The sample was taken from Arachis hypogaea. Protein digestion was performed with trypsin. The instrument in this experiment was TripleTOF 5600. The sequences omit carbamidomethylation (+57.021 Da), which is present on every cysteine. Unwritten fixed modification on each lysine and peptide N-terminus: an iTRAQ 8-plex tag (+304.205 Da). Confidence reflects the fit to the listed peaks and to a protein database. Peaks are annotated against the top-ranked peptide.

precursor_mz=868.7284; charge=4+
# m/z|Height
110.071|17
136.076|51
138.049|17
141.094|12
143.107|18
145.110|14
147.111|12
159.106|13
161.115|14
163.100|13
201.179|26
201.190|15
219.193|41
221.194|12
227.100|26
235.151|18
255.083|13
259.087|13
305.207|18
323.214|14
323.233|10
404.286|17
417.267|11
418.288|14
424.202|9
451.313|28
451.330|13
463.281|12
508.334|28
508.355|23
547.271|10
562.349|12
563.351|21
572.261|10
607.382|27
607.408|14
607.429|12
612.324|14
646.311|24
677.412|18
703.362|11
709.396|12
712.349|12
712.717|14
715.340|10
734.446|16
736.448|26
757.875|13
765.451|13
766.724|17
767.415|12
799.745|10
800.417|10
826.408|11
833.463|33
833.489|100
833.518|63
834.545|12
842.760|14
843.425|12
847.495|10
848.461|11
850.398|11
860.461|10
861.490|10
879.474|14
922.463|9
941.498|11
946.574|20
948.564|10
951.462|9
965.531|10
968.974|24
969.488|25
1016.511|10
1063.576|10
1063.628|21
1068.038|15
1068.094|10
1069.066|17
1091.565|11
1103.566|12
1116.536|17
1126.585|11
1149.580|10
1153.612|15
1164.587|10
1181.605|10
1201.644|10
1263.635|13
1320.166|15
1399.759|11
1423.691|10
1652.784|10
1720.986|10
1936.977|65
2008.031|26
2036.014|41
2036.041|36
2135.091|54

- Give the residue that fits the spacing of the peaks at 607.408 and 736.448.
  They sit 129.040 apart, and that matches glutamate (E) (residue mass 129.043).

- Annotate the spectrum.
  451.31 is y1 | 508.33 is y2 | 607.41 is y3 | 736.45 is y4 | 833.52 is y5 | 946.57 is y6 | 463.28 is b2 | 677.41 is b4 | 734.45 is b5 | 948.56 is b7 | 1063.58 is b8 | 1399.76 is b11 | 757.88 is b12^2+ | 826.41 is b13^2+ | 1936.98 is b16 | 968.97 is b16^2+ | 646.31 is b16^3+ | 2036.04 is b17 | 2135.09 is b18 | 1068.04 is b18^2+ | 1149.58 is b19^2+ | 766.72 is b19^3+ | 799.75 is b20^3+ | 1263.64 is b21^2+ | 842.76 is b21^3+ | 1320.17 is b22^2+ | 2008.03 is a17 | 110.07 is imm H | 136.08 is imm Y

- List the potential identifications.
  SATIGITDHAQDHLGDVVYVELPEVGK
Estimated confidence: very strong
Not ruled out: none close

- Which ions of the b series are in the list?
  b2, b4, b5, b7, b8, b11, b12, b13, b16, b17, b18, b19, b20, b21 and b22.

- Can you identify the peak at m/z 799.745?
  For m/z 799.745, the assignment is b20^3+: the first 20 residues (SATIGITDHAQDHLGDVVYV), charge 3+.